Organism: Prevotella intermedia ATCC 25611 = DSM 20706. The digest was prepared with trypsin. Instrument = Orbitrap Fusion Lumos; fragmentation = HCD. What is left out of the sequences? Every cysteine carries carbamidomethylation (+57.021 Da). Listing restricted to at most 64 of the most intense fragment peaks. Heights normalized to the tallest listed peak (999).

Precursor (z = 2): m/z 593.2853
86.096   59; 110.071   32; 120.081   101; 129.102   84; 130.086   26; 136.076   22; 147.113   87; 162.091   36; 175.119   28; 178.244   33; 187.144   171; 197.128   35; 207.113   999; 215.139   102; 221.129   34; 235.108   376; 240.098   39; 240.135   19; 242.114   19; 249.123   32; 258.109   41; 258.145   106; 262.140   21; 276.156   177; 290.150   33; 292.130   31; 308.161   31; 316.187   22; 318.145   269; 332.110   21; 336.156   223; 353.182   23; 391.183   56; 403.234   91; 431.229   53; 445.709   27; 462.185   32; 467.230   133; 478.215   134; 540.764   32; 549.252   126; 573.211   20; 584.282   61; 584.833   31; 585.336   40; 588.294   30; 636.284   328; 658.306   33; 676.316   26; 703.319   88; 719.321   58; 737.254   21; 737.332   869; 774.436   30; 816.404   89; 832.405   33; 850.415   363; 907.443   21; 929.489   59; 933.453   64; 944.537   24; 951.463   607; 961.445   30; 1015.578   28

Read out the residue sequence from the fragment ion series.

Precursor m/z = 593.2853, charge = 2+, neutral mass = 1184.556 Da.

Start at 19.018 (water plus a proton) and follow the y series from the C-terminus:
y1 147.113: +128.095 = K
y2 276.156: +129.043 = E
y3 391.183: +115.027 = D
y4 478.215: +87.032 = S
y5 549.252: +71.037 = A
y6 636.284: +87.032 = S
y7 737.332: +101.048 = T
y8 850.415: +113.083 = L/I
y9 951.463: +101.048 = T
Delta mass, final y ion to intact peptide (MH+): 234.10 = possibly A + Y, or F + S, or H + P

From the N-terminus, the b series, with one proton (1.007) as its origin:
b2 235.108: +234.101 = possibly A + Y, or F + S, or H + P
b3 336.156: +101.048 = T

Together the steps give [234.101 Da]TLTSASDEK, with each open stretch written as its mass. Leu and Ile weigh the same, so both are written L.

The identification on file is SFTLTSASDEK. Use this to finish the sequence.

- SF: calculated 234.100, observed 234.101
Its calculated mass is 1184.556 Da, and the precursor gives 1184.556.

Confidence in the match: high
Assignments: [(86.096, "imm(L/I)"), (120.081, "imm(F)"), (129.102, "y1-H2O"), (130.086, "y1-NH3"), (147.113, "y1"), (187.144, "internal-TL-CO"), (197.128, "internal-TL-H2O"), (207.113, "a2"), (215.139, "internal-TL"), (221.129, "internal-FT-CO"), (235.108, "b2"), (249.123, "internal-FT"), (258.145, "y2-H2O"), (276.156, "y2"), (308.161, "a3"), (316.187, "internal-TLT"), (318.145, "b3-H2O"), (332.110, "internal-SDE"), (336.156, "b3"), (391.183, "y3"), (431.229, "b4-H2O"), (467.230, "y9-H2O^2"), (478.215, "y4"), (540.764, "y10-H2O^2"), (549.252, "y5"), (584.282, "precursor-H2O^2"), (636.284, "y6"), (719.321, "y7-H2O"), (737.332, "y7"), (832.405, "y8-H2O"), (850.415, "y8"), (933.453, "y9-H2O"), (951.463, "y9")]